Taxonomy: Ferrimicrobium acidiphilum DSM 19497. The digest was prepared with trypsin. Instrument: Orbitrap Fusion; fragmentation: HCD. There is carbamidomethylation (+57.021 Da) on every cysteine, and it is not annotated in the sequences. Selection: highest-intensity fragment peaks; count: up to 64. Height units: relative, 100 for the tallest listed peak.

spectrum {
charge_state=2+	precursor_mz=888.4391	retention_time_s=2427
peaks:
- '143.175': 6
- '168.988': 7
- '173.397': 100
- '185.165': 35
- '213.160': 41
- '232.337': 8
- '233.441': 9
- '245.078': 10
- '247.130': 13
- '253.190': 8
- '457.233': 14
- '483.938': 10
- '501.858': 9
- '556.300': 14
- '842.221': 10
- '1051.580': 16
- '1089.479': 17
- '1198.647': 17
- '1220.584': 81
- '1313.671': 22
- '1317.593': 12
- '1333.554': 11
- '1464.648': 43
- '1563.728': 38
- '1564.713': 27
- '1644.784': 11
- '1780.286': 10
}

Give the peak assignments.
1220.584 = y10, 1464.648 = y12, 213.160 = b2, 1563.728 = y13, 185.165 = a2, 1313.671 = b11, 1198.647 = b10, 1051.580 = b9, 556.300 = b5, 247.130 = y2, 1644.784 = b14, 245.078 = internal DE

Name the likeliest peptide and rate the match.
  LVVDEPERLFDSEDL, 0.99

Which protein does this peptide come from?
NAD-specific glutamate dehydrogenase (gdhB, A0A0D8FYP6), residues 1387 to 1401.

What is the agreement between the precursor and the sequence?
That is an error of +0.6 ppm, since the calculated m/z is 888.4385.

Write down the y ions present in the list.
y2, y10, y12 and y13.